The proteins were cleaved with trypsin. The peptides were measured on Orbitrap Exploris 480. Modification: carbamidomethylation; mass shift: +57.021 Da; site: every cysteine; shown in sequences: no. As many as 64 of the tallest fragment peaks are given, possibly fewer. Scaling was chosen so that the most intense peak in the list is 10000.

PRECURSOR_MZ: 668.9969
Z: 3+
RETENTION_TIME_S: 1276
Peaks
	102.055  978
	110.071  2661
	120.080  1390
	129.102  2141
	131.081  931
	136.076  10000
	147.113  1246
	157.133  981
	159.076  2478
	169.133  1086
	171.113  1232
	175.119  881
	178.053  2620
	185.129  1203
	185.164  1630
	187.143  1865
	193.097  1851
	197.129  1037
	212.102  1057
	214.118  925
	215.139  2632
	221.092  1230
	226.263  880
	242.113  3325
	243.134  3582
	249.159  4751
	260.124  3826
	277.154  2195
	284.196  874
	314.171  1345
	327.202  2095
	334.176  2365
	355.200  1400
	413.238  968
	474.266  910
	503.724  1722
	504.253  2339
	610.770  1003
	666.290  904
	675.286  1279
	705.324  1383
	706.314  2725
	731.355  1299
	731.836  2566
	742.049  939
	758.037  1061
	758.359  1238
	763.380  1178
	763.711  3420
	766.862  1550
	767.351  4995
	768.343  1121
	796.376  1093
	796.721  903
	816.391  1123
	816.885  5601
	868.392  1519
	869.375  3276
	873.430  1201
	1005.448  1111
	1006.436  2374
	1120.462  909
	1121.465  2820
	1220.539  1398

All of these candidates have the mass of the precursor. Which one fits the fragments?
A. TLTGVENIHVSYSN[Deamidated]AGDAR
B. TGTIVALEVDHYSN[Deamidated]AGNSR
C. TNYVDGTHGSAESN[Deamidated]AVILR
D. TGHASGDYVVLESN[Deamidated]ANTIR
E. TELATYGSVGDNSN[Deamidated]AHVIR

B, peptide TGTIVALEVDHYSN[Deamidated]AGNSR. The b and y ions that match come to 4 for A, 16 for B, 1 for C, 2 for D and 1 for E.

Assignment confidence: 0.85
Fragment annotation:
- 102.055: imm(E)
- 110.071: imm(H)
- 131.081: a2
- 136.076: imm(Y)
- 157.133: int. AL-CO
- 159.076: b2
- 171.113: int. VA
- 175.119: y1
- 185.129: int. AL
- 187.143: int. TI-CO
- 197.129: int. TI-H2O
- 215.139: int. TI
- 242.113: b3-H2O
- 243.134: int. LE
- 260.124: b3
- 284.196: int. IVA
- 314.171: int. ALE
- 355.200: b4-H2O
- 413.238: int. VALE
- 503.724: y9++
- 504.253: y5
- 610.770: y11++
- 666.290: y12-H2O++
- 675.286: y12++
- 706.314: y7
- 731.836: y13++
- 767.351: y14++
- 816.885: y15++
- 869.375: y8
- 873.430: y16++
- 1006.436: y9
- 1121.465: y10
- 1220.539: y11